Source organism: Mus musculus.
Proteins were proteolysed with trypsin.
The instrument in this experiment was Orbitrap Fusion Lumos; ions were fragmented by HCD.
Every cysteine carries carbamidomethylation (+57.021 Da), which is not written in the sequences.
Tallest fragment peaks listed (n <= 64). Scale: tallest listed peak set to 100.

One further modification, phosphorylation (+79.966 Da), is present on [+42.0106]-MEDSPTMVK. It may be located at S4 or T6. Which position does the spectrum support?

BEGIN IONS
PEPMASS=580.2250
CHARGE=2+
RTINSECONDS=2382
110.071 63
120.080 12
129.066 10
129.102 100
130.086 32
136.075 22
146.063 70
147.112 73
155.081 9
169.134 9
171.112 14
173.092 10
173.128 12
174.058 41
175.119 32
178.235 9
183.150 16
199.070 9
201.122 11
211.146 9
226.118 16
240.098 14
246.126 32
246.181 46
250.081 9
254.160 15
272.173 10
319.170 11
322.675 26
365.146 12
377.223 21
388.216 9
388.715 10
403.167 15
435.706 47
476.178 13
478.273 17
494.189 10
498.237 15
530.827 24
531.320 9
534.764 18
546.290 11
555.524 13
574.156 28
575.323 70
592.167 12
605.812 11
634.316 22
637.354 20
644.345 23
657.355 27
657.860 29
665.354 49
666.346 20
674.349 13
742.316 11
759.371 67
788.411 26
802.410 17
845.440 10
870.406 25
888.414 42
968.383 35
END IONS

The assignment to S4 agrees with y4 at 478.273 and y5 at 575.323, while the assignment to T6 does not. The answer is S4, corresponding to [+42.0106]-MEDS[+79.9663]PTMVK.

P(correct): 99%
Annotated peaks: 147.112 y1; 246.181 y2; 377.223 y3; 478.273 y4; 575.323 y5; 742.316 y6; 174.058 b1; 129.102 y1-H2O; 130.086 y1-NH3; 644.345 y6-H3PO4; 322.675 y6-H3PO4++; 759.371 y7-H3PO4; 888.414 y8-H3PO4; 968.383 y8-H2O; 146.063 a1